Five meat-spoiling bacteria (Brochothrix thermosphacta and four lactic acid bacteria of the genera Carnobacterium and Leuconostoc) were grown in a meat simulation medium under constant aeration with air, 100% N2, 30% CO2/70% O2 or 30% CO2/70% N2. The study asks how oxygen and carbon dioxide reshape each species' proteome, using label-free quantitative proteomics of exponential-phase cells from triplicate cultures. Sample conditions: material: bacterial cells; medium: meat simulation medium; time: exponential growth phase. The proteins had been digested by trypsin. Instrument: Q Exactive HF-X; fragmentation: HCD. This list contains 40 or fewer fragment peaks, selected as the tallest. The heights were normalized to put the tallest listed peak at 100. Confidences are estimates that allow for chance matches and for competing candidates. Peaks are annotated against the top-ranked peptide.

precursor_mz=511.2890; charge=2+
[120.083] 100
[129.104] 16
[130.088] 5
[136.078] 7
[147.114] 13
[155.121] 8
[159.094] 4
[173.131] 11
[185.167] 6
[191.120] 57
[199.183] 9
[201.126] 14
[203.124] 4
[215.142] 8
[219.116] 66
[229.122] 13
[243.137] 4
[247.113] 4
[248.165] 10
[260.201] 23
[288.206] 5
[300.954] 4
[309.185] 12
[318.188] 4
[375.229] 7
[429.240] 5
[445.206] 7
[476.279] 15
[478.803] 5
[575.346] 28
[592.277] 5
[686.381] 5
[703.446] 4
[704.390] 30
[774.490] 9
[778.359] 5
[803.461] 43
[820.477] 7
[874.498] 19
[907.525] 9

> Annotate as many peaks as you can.
147.11  y1 +K
260.20  y2 +L
375.23  y3 +D
476.28  y4 +T
575.35  y5 +V
704.39  y6 +E
803.46  y7 +V
874.50  y8 +A
219.12  b2 +FA
318.19  b3 +V
129.10  y1-H2O
130.09  y1-NH3
686.38  y6-H2O
429.24  y8-NH3++
191.12  a2
173.13  VT-CO internal
201.13  VT internal
229.12  VE internal
120.08  immonium F

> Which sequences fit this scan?
FAVEVTDLK [confident]

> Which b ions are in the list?
b2 and b3.